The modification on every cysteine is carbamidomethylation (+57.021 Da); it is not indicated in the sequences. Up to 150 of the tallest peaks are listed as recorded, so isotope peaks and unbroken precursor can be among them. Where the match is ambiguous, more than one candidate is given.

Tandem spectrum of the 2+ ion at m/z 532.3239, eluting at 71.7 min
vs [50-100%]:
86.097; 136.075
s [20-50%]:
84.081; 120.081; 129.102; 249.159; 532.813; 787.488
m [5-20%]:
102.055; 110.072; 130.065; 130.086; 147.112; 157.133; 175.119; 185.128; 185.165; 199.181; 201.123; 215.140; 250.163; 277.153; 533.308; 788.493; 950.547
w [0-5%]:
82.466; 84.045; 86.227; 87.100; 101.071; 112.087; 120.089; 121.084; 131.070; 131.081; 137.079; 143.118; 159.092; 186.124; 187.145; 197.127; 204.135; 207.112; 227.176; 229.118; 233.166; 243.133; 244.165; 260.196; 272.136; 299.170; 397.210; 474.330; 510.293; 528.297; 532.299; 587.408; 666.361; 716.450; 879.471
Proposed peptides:
* LYAELTLLK: high, 99%
Modified residues: none
Monoisotopic mass: 1062.6325 Da
Precursor mass error: +0.7 ppm
Intensity explained: 64%
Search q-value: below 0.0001
Protein: Tetratricopeptide repeat protein 27 (100122529, A0A7M7G7G3)
Organism: Nasonia vitripennis
Measured neutral mass: 1062.633 Da
Stretches of unproven order: T6-L7
Interpreted peaks: 147.112 y1, 260.196 y2, 474.330 y4, 587.408 y5, 716.450 y6, 787.488 y7, 950.547 y8, 277.153 b2, 129.102 y1-H2O, 130.086 y1-NH3, 249.159 a2, 187.145 int. LT-CO, 197.127 int. LT-H2O, 199.181 int. LL-CO, 215.140 int. LT, 227.176 int. LL, 243.133 int. EL, 84.045 E-H2O immonium, 84.081 K-NH3 immonium, 86.097 L/I immonium, 102.055 E immonium, 136.075 Y immonium, 87.100 L/I immonium isotope, 137.079 Y immonium isotope, 250.163 a2 isotope, 788.493 y7 isotope

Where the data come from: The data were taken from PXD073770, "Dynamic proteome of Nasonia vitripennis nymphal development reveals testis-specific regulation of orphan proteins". The specimen is from Nasonia vitripennis. Proteins were digested with trypsin. Measurements were performed with Q Exactive HF as the instrument.